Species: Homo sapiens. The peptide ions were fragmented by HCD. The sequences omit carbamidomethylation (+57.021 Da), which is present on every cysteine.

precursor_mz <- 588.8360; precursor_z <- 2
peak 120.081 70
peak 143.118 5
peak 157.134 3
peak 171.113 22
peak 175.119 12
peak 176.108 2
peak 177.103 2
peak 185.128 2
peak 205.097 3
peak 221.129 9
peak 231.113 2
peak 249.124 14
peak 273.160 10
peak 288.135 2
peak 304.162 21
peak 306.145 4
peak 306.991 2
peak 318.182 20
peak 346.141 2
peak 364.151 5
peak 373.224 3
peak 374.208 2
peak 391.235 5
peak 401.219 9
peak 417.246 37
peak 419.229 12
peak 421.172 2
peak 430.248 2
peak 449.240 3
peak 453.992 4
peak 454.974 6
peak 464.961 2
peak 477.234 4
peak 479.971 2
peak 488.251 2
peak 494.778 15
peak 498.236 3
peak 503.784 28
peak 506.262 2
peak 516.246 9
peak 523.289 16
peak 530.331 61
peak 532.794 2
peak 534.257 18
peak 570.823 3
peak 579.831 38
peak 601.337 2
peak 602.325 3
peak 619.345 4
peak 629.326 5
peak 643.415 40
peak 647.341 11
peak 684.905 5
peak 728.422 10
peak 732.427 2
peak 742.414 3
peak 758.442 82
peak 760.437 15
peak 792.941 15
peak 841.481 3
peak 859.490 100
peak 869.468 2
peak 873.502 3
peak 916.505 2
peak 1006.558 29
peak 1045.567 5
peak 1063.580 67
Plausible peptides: {"LGFTDILLER": "99%"}
Mods: none
Formula: C54H89N13O16
Calculated monoisotopic mass: 1175.6550 Da
Organism: Homo sapiens
Annotation:
m/z 120.081: immonium F
m/z 143.118: a2
m/z 171.113: b2
m/z 175.119: y1
m/z 177.103: GF-CO internal
m/z 205.097: GF internal
m/z 221.129: FT-CO internal
m/z 231.113: FT-H2O internal
m/z 249.124: FT internal
m/z 288.135: GFT-H2O internal
m/z 304.162: y2
m/z 306.145: GFT internal
m/z 318.182: b3
m/z 346.141: FTD-H2O internal
m/z 364.151: FTD internal
m/z 391.235: a4
m/z 401.219: b4-H2O
m/z 417.246: y3
m/z 419.229: b4
m/z 421.172: GFTD internal
m/z 430.248: y7(2+)
m/z 477.234: FTDI internal
m/z 494.778: y8-H2O(2+)
m/z 503.784: y8(2+)
m/z 506.262: a5
m/z 516.246: b5-H2O
m/z 523.289: y9-H2O(2+)
m/z 530.331: y4
m/z 534.257: b5
m/z 579.831: p-H2O(2+)
m/z 619.345: a6
m/z 629.326: b6-H2O
m/z 643.415: y5
m/z 647.341: b6
m/z 742.414: b7-H2O
m/z 758.442: y6
m/z 841.481: y7-H2O
m/z 859.490: y7
m/z 873.502: b8
m/z 1006.558: y8
m/z 1045.567: y9-H2O
m/z 1063.580: y9